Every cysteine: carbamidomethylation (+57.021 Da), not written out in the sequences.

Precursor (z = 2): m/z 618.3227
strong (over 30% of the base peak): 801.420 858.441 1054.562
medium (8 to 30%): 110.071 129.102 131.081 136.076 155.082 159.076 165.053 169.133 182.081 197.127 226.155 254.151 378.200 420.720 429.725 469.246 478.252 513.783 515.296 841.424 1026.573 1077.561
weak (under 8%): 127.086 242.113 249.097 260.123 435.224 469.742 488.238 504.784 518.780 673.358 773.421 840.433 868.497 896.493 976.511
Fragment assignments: 127.09 is internal GP-CO; 131.08 is a2; 136.08 is imm(Y); 155.08 is internal GP; 159.08 is b2; 169.13 is internal PV-CO; 182.08 is y1; 197.13 is internal PV; 242.11 is b3-H2O; 254.15 is internal GPV; 260.12 is b3; 378.20 is y3; 420.72 is b9-H2O++; 429.73 is b9++; 435.22 is y4; 469.25 is b10-H2O++; 469.74 is b10-NH3++; 478.25 is b10++; 515.30 is b5; 518.78 is b11-H2O++; 673.36 is b7; 773.42 is a8; 801.42 is b8; 840.43 is b9-H2O; 841.42 is b9-NH3; 858.44 is b9; 976.51 is y9; 1026.57 is a11; 1054.56 is b11; 1077.56 is y10
Proposed sequence: SATVRASQGPVY 0.99
PTMs: none | Formula: C53H86N16O18 | Monoisotopic mass: 1234.6306 Da | Precursor error: +0.2 ppm | Cleavages seen: 8 of 11 | Precursor neutral mass: 1234.631 Da | Residues whose order the peaks leave open: S1-A2, V4-R5, A6-S7

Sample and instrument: Species of origin: Homo sapiens. Experimental condition: material: sperm; extract: acid-extracted protamines, gel bands of protamine 1 and 2. Digestion was done with chymotrypsin. Data acquired on Orbitrap Fusion Lumos.